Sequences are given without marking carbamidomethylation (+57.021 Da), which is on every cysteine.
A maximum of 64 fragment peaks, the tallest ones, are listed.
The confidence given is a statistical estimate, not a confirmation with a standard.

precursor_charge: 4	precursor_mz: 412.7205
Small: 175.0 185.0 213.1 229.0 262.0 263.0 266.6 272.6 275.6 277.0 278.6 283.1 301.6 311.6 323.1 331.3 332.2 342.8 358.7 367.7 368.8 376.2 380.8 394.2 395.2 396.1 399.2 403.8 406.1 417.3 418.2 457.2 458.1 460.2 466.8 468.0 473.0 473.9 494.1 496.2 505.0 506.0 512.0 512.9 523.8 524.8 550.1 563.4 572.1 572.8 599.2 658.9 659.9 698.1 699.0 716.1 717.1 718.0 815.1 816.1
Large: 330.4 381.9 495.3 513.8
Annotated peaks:
175.0	y1
229.0	b2
278.6	y7+++
367.7	y6++
376.2	b3
381.9	y11+++
417.3	y7++
466.8	y8++
473.9	y13+++
495.3	y9++
505.0	b4
523.8	y10++
Ranked matches:
  LDFEPGGVVALHTHR 99%
Mods: none
Monoisotopic mass: 1646.8529 Da
Error: +0.0 ppm
Explained intensity: 33%
Bond coverage: 9 of 14
Order taken from the database: L1-D2, A10-H14

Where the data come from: Peptides were generated by digestion with trypsin. Fragmentation mode: CID. Fragment m/z values are accurate only to about 0.5.